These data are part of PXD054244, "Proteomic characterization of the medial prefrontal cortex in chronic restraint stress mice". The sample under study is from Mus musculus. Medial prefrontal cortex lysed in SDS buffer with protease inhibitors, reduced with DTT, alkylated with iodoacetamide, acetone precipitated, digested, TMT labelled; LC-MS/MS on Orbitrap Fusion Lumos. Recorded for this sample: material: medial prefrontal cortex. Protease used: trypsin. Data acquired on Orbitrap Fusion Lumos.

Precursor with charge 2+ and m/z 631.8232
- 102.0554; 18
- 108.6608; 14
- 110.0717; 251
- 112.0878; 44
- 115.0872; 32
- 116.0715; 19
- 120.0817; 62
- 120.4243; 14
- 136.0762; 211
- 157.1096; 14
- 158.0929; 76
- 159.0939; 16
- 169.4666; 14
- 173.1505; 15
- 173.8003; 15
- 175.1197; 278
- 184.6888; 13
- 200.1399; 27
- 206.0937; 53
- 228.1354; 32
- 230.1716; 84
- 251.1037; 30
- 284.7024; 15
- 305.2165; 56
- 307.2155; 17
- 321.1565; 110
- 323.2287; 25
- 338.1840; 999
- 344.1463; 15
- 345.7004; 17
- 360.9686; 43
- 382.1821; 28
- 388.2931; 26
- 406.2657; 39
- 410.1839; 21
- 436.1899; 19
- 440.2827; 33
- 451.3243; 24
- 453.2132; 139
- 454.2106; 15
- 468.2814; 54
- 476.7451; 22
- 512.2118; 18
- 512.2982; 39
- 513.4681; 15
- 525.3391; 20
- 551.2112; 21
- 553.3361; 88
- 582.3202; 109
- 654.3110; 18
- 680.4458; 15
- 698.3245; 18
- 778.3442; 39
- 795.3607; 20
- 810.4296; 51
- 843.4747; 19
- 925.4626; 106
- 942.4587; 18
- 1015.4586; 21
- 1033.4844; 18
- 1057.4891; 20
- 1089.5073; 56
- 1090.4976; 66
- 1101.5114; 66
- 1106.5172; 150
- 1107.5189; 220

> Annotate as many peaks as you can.
338.1840 (y2) | 175.1197 (y1) | 136.0762 (imm(Y)) | 453.2132 (y3) | 321.1565 (y2-17) | 582.3202 (b2) | 925.4626 (b5) | 158.0929 (y1-17) | 305.2165 (whole tag) | 468.2814 (b1) | 810.4296 (b4) | 112.0878 (imm(R-17)) | 778.3442 (y6-17) | 440.2827 (a1) | 228.1354 (internal-NL) | 200.1399 (internal-NL-28) | 551.2112 (y4-17) | 795.3607 (y6) | 436.1899 (y3-17) | 344.1463 (internal-LDD) | 157.1096 (y1-18)

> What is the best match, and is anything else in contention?
[TMTpro]-YNLDDYR
Certainty: 90%

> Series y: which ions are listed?
y1, y2, y3 and y6.

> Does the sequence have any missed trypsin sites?
Zero.

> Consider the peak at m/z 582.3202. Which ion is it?
The peak at m/z 582.3202 is assigned to b2, which represents the first 2 residues (YN), charge 1+.

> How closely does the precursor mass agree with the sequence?
Using the theoretical m/z of 631.8205, one obtains an error of +4.3 ppm.